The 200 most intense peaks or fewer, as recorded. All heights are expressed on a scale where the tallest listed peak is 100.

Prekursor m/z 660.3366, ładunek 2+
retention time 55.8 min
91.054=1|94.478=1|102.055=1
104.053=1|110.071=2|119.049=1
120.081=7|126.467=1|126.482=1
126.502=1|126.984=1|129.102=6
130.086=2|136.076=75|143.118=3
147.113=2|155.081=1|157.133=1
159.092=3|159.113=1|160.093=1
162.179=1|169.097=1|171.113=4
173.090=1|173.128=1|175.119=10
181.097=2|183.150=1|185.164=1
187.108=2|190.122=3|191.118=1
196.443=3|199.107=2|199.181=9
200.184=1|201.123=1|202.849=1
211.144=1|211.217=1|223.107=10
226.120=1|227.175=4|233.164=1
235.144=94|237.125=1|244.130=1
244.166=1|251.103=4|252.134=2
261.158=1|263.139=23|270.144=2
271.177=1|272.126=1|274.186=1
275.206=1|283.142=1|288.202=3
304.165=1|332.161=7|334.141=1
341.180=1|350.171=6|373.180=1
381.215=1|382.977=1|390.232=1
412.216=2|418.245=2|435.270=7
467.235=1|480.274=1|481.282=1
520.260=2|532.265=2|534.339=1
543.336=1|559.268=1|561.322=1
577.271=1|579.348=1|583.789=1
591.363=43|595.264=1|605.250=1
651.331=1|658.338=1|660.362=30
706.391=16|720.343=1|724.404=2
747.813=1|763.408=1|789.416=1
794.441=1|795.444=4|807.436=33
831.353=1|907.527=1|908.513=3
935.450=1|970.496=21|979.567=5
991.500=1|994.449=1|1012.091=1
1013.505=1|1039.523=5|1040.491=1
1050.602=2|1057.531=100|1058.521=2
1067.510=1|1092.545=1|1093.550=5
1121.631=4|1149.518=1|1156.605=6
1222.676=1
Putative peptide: YVSYTN[Deamidated]GVFLR (high)
Chemical formula: C62H90N14O18 | Precursor error: +2.2 ppm | Intensity explained: 75% | Bond coverage: 10 of 10 | Source protein: alpha-glucosidase (SMACR_05780, A0A8S8ZEP9) | Organism: Sordaria macrospora | Measured neutral mass: 1318.659 Da | Residues the ladder does not order: none
Peaks accounted for: 120.081: imm F, 136.076: imm Y, 159.113: internal-VS-CO, 169.097: internal-VS-H2O, 175.119: y1, 187.108: internal-VS, 223.107: internal-SY-CO, 233.164: internal-FL-CO, 235.144: a2, 251.103: internal-SY, 261.158: internal-FL, 263.139: b2, 271.177: y2-NH3, 272.126: internal-N[Deamidated]GV, 288.202: y2, 304.165: internal-GVF, 332.161: b3-H2O, 350.171: b3, 418.245: y3-NH3, 435.270: y3, 520.260: y9-H2O²⁺, 534.339: y4, 591.363: y5, 651.331: precursor-H2O²⁺, 706.391: y6, 789.416: y7-H2O, 807.436: y7, 970.496: y8, 1039.523: y9-H2O, 1040.491: y9-NH3, 1057.531: y9, 1156.605: y10

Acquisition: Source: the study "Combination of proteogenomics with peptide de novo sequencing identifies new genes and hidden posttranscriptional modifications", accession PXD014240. Taxon: Sordaria macrospora. Experimental condition: strain: R19027 (wild type); genotype: wild type; genome: PRJNA391581; material: mycelium; time: 7 days; medium: BMM liquid medium; method: trypsin digestion, pH 8. The proteins underwent trypsin digestion.